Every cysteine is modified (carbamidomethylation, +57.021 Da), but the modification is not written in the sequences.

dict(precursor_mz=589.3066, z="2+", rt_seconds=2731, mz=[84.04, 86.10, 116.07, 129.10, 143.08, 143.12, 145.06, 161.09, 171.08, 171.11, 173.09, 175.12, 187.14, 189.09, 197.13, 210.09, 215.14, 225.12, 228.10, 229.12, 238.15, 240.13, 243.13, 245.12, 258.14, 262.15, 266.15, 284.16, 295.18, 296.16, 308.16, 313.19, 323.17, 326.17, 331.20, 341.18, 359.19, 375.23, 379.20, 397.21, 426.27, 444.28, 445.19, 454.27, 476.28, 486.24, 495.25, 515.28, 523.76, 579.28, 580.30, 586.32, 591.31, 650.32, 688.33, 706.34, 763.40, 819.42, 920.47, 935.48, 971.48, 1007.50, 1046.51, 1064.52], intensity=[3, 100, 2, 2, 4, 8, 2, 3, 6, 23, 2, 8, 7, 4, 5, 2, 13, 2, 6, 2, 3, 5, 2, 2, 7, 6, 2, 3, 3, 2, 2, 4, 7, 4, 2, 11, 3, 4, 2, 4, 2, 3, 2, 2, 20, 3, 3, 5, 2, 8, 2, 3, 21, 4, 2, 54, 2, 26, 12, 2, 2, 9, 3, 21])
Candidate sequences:
#1 IGSTIDDTISR: 0.99
Formula: C48H84N14O20 | Share of listed intensity explained: 81% | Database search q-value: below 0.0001 | Protein's organism: Dicentrarchus labrax | Measured neutral mass: 1176.599 Da
Ions assigned: 86.10 = imm L/I, 706.34 = y6, 819.42 = y7, 171.11 = b2, 591.31 = y5, 1064.52 = y10, 476.28 = y4, 215.14 = internal TI, 920.47 = y8, 341.18 = b4-H2O, 1007.50 = y9, 143.12 = a2, 175.12 = y1, 187.14 = internal TI-CO, 258.14 = b3, 262.15 = y2, 171.08 = internal ST-H2O, 240.13 = b3-H2O, 197.13 = internal TI-H2O, 189.09 = internal ST, 375.23 = y3, 359.19 = b4, 495.25 = y9-H2O^2, 161.09 = internal ST-CO, 1046.51 = y10-H2O, 688.33 = y6-H2O, 145.06 = internal GS, 331.20 = a4, 229.12 = internal ID, 580.30 = parent-H2O^2, 296.16 = y5^2, 445.19 = internal TIDD, 245.12 = y2-NH3, 523.76 = y10-H2O^2, 454.27 = b5-H2O

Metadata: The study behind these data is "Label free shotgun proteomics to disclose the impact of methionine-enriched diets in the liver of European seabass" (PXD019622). This sample is of Dicentrarchus labrax origin. Conditions of this sample: material: liver; time: 85 days of feeding. Digest: trypsin. Spectrometer: Q Exactive.